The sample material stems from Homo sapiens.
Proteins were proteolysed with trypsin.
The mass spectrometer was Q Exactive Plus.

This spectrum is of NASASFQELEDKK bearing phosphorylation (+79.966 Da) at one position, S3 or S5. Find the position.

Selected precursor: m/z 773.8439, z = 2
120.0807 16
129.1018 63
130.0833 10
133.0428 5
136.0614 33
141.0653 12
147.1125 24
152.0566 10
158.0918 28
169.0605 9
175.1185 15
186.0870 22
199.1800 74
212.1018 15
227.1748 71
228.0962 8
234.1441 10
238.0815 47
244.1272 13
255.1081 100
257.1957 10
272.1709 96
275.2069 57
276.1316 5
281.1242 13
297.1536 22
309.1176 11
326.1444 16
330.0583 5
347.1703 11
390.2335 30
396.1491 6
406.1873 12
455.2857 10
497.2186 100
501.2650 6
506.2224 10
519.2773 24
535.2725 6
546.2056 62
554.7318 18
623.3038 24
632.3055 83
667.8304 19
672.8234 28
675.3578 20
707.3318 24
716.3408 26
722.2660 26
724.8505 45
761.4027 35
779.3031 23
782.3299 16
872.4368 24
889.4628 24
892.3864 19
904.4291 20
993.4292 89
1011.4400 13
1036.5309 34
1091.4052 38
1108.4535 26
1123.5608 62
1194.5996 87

Result: site S3, NAS(ph)ASFQELEDKK. Ion evidence (y(9) at 1123.5608 and y(10) at 1194.5996) fits S3, not S5.

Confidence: 99%
Marked peaks:
  255.1081 b(3)-H3PO4
  1194.5996 y(10)
  129.1018 y(1)-H2O
  1123.5608 y(9)
  275.2069 y(2)
  724.8505 prec-H3PO4^2
  761.4027 y(6)
  1036.5309 y(8)
  390.2335 y(3)
  158.0918 a(2)
  889.4628 y(7)
  147.1125 y(1)
  519.2773 y(4)
  872.4368 y(7)-NH3
  186.0870 b(2)
  667.8304 y(12)-H3PO4^2
  120.0807 imm F
  326.1444 b(4)-H3PO4
  257.1957 y(2)-H2O
  169.0605 b(2)-NH3
  501.2650 y(4)-H2O